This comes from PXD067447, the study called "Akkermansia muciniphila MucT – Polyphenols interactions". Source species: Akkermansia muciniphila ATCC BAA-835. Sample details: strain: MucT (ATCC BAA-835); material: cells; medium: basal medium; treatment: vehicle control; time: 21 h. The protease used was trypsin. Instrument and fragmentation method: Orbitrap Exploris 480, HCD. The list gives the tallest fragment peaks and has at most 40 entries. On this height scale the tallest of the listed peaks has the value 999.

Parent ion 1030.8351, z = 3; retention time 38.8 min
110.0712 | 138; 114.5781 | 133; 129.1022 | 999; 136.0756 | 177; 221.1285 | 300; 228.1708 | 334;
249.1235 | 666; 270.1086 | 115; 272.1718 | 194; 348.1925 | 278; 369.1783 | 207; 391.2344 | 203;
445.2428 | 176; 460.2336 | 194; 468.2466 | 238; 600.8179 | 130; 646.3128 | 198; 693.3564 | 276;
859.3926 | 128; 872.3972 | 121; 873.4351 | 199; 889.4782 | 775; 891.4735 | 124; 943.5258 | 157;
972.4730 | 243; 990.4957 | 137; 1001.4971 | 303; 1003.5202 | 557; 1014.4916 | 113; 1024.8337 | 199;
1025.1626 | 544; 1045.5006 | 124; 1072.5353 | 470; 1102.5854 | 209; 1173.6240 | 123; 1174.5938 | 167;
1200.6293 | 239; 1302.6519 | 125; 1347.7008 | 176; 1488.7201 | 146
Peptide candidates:
#1 QTGRSEEAITTYENYFKAQNLWGMPR | highly likely
Modifications: none; Molecular formula: C136H204N38O43S; Theoretical neutral mass: 3089.4665 Da; Error: +5.5 ppm; Protein: Aconitate hydratase (Amuc_0904, B2UQK1); Protein positions: 323-348; Taxon: Akkermansia muciniphila; Measured neutral mass: 3089.483 Da
Assigned peaks: 136.0756: immonium Y, 270.1086: b(3)-NH3, 272.1718: y(2), 460.2336: y(4), 600.8179: y(10)++, 646.3128: y(5), 859.3926: b(8), 872.3972: b(15)++, 873.4351: y(7), 972.4730: b(9), 1001.4971: y(8), 1024.8337: prec-H2O+++, 1025.1626: prec-NH3+++, 1045.5006: b(18)++, 1072.5353: y(9), 1200.6293: y(10), 1347.7008: y(11)